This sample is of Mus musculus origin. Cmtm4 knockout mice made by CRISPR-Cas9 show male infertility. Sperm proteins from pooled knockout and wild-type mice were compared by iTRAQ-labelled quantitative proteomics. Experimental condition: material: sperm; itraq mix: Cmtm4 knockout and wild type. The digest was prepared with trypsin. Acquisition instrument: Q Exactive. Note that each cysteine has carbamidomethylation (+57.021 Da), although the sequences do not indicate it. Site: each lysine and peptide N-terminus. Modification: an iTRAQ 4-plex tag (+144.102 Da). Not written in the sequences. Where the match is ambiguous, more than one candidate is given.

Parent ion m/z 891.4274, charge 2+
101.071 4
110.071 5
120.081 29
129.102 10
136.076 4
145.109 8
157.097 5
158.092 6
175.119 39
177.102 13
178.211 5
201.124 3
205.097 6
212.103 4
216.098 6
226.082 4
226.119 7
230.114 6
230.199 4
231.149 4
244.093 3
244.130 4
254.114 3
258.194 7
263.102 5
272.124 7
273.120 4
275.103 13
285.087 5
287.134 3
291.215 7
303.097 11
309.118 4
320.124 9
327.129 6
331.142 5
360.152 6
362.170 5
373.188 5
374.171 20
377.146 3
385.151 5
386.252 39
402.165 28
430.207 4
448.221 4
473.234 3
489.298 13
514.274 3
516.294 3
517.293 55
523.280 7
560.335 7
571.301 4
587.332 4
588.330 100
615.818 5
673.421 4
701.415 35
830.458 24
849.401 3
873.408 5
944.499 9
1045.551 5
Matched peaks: 258.194 is b1 +L, 386.252 is b2 +Q, 517.293 is b3 +M, 588.330 is b4 +A, 701.415 is b5 +I, 830.458 is b6 +E, 944.499 is b7 +N, 1045.551 is b8 +T, 272.124 is y3-H2O, 571.301 is b4-NH3, 230.199 is a1, 489.298 is a3, 560.335 is a4, 673.421 is a5, 129.102 is internal GV-CO, 157.097 is internal GV, 177.102 is internal GF-CO, 205.097 is internal GF, 212.103 is internal TQ-H2O, 216.098 is internal NT, 226.082 is internal EN-H2O, 230.114 is internal TQ, 244.093 is internal EN, 263.102 is internal FD, 287.134 is internal TQG, 320.124 is internal GFD, 331.142 is internal QMA, 377.146 is internal GFDG, 101.071 is imm. Q, 120.081 is imm. F, 145.109 is cleaved tag
Peptide candidates:
* LQMAIENTQGFDGVD [0.99]
Mods: only the fixed ones; Molecular formula: C73[13C]3H120N19[15N]O27S; Calculated mass: 1780.8423 Da; Intensity explained: 65%; Protein match: E3 ubiquitin-protein ligase NEDD4 (Nedd4, P46935); Species: Mus musculus